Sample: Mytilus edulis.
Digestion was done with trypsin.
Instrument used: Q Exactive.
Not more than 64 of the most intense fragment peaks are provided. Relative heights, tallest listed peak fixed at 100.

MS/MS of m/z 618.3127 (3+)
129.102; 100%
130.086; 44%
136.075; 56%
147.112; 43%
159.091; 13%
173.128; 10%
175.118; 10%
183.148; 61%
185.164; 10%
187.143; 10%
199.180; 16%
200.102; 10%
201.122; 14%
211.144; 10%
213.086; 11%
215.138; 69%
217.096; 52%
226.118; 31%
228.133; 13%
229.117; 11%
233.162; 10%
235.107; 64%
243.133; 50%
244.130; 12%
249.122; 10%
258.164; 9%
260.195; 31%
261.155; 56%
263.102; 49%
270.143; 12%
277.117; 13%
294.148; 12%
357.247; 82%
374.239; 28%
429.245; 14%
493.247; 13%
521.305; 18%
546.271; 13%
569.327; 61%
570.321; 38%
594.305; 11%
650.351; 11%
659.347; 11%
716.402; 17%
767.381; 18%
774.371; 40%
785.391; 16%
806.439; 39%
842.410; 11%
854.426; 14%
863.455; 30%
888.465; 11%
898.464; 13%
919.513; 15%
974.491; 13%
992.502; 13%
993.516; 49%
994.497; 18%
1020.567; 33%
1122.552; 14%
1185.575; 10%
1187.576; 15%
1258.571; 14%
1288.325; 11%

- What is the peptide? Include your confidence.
  FDAQSFHTIGVEFLNK (prob. 99%)

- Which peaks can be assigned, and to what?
  - 147.112: y1
- 261.155: y2
- 374.239: y3
- 521.305: y4
- 650.351: y5
- 806.439: y7
- 919.513: y8
- 1020.567: y9
- 263.102: b2
- 129.102: y1-H2O
- 130.086: y1-NH3
- 244.130: y2-NH3
- 1185.575: b11-H2O
- 235.107: a2

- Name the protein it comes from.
  small monomeric GTPase (MEDL_65875, A0A8S3VE28), residues 32 to 47.

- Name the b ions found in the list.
  b2.